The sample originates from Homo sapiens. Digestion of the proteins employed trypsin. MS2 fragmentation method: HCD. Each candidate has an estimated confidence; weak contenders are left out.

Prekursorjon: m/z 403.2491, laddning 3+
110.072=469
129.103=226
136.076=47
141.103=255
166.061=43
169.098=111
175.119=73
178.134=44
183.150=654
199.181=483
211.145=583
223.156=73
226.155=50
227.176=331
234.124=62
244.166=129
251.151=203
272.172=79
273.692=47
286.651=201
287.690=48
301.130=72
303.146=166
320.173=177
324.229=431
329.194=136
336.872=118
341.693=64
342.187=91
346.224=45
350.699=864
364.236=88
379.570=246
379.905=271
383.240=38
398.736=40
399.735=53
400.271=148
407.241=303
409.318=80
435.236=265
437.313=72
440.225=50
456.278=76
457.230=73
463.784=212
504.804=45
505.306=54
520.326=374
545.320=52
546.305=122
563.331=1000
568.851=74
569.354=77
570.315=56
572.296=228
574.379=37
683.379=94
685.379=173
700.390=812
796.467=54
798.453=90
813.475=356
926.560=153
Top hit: APLLLHYRPK (99%)
Chemical formula: C58H94N16O12
Calculated mass: 1206.7237 Da
Precursor mass error: +1.5 ppm
Explained intensity: 80%
Bonds covered: 8 of 9
Protein match: Polycomb group RING finger protein 3 (PCGF3, Q3KNV8)
Precursor neutral mass: 1206.725 Da
Marked peaks: 244.166 [y2]; 400.271 [y3]; 563.331 [y4]; 700.390 [y5]; 350.699 [y5++]; 813.475 [y6]; 407.241 [y6++]; 926.560 [y7]; 463.784 [y7++]; 520.326 [y8++]; 568.851 [y9++]; 379.570 [y9+++]; 169.098 [b2]; 129.103 [y1-H2O]; 226.155 [y2-H2O]; 383.240 [y3-NH3]; 545.320 [y4-H2O]; 546.305 [y4-NH3]; 342.187 [y5-NH3++]; 141.103 [a2]; 183.150 [internal-PL-CO]; 199.181 [internal-LL-CO]; 211.145 [internal-PL]; 223.156 [internal-LH-CO]; 227.176 [internal-LL]; 251.151 [internal-LH]; 301.130 [internal-HY]; 320.173 [internal-YR]; 324.229 [internal-PLL]; 364.236 [internal-LLH]; 437.313 [internal-PLLL]; 457.230 [internal-HYR]; 570.315 [internal-LHYR]; 110.072 [H immonium]; 136.076 [Y immonium]; 379.905 [y9+++ isotope]; 569.354 [y9++ isotope]